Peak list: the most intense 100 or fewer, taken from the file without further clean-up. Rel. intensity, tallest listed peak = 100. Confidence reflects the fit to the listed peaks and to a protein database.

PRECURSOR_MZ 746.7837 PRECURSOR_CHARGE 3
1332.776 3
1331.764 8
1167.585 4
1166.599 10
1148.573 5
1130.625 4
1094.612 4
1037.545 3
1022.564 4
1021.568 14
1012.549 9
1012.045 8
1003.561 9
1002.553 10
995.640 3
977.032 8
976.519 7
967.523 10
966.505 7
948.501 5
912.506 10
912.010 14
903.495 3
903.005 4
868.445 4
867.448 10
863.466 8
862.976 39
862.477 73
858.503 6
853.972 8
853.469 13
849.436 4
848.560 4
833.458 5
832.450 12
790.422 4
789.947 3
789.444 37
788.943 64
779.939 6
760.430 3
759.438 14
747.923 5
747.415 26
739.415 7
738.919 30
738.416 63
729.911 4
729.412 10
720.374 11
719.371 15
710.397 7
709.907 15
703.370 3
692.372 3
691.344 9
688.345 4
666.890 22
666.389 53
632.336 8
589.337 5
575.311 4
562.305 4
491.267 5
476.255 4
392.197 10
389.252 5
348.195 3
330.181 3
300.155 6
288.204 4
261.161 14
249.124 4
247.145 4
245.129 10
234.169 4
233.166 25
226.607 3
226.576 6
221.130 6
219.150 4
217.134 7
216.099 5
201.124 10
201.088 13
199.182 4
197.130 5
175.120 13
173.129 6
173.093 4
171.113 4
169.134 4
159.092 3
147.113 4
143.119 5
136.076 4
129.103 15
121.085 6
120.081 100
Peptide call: SLKPLLPVFLQGLISGSAELR, probability 99%
PTMs: none
Molecular formula: C104H176N26O28
Theoretical neutral mass: 2237.3147 Da
Mass error: +6.5 ppm
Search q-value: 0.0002
Observed mass: 2237.329 Da
Peaks accounted for: 175.12 = y1, 288.20 = y2, 575.31 = y5, 632.34 = y6, 719.37 = y7, 832.45 = y8, 1002.55 = y10, 1130.63 = y11, 201.12 = b2, 848.56 = b8, 995.64 = b9, 173.13 = a2, 216.10 = internal GSA, 120.08 = immonium F, 121.09 = immonium F iso1, 720.37 = y7 iso1, 833.46 = y8 iso1, 1003.56 = y10 iso1

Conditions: The sample was taken from Arabidopsis thaliana. The sample: strain: Col-0; genotype: wild type; treatment: 15N metabolic labelling. Proteins were cut into peptides with trypsin. Mass spectrometer: Orbitrap Exploris 240. Fragmentation method: HCD.